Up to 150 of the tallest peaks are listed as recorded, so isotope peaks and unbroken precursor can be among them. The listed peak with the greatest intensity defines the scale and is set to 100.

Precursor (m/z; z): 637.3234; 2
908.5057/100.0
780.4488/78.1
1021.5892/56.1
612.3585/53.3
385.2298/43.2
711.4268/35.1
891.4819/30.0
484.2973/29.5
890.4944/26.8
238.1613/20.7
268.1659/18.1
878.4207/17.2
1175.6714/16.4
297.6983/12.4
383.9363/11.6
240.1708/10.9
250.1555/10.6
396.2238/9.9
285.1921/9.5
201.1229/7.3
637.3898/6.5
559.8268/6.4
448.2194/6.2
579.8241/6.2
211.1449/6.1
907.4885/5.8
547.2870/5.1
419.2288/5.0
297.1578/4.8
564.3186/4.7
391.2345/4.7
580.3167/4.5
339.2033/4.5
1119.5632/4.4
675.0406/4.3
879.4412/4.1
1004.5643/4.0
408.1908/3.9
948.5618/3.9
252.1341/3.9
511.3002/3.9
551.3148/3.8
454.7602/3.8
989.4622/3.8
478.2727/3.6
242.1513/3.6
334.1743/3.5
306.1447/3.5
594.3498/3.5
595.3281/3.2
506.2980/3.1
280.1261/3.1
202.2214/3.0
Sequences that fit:
* GPLQS(+79.97)VQVFGR(+6.02) (prob. 99%)
Mods: phosphorylation on S5 and a heavy SILAC label on R11 | Matched intensity: 71% | Bonds covered: 8 of 10 | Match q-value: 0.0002 | From protein: Small ribosomal subunit protein uS9 (RPS16, P62249) | Protein's organism: Homo sapiens
Fragment annotation:
ion	m/z
y2	238.1613
y3	385.2298
y4	484.2973
y5	612.3585
y6	711.4268
y7	878.4207
y9	1119.5632
b3	268.1659
b4	396.2238
y5-NH3	595.3281
y7-H3PO4	780.4488
y8-H3PO4	908.5057
y8-NH3	989.4622
y8-H3PO4^2	454.7602
y9-H3PO4	1021.5892
y9-H3PO4^2	511.3002
y10-H3PO4^2	559.8268
b3-H2O	250.1555
b6-H3PO4	564.3186
a3	240.1708
int(PL)	211.1449
int(LQ)	242.1513
int(PLQ)	339.2033

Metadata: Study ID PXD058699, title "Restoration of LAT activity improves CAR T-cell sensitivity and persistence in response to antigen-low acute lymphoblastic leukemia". The sample material stems from Homo sapiens. Digestion: trypsin. These spectra were measured on Q Exactive HF-X. Multiply charged fragments may be listed at their singly charged m/z, since the data were charge-deconvoluted.